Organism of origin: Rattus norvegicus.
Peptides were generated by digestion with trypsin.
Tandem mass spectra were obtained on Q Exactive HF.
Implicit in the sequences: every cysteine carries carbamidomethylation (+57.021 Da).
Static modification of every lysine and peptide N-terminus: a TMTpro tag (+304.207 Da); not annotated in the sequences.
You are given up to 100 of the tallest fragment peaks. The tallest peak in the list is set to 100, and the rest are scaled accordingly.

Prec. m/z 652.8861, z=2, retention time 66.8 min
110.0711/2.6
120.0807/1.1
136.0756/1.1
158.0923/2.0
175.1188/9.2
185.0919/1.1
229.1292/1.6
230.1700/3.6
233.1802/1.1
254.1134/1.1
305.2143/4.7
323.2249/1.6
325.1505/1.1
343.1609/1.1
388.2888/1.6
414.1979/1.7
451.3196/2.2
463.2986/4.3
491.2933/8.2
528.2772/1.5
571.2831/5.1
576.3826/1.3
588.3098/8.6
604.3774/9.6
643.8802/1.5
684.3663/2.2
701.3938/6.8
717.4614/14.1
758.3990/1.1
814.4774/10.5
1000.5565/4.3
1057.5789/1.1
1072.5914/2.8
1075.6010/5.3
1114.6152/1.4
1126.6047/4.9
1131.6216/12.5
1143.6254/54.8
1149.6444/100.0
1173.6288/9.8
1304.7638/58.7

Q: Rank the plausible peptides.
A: WILPSSAAR 0.99

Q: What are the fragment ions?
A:
175.1188: y1
588.3098: y6
701.3938: y7
814.4774: y8
491.2933: b1
604.3774: b2
717.4614: b3
158.0923: y1-NH3
229.1292: y2-NH3
571.2831: y6-NH3
684.3663: y7-NH3
463.2986: a1
576.3826: a2
643.8802: parent-H2O++
1304.7638: parent
343.1609: internal-PSSA
414.1979: internal-PSSAA
305.2143: whole tag

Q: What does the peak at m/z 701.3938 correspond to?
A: The identity of the m/z 701.3938 peak is y7: the last 7 residues (LPSSAAR), charge 1+.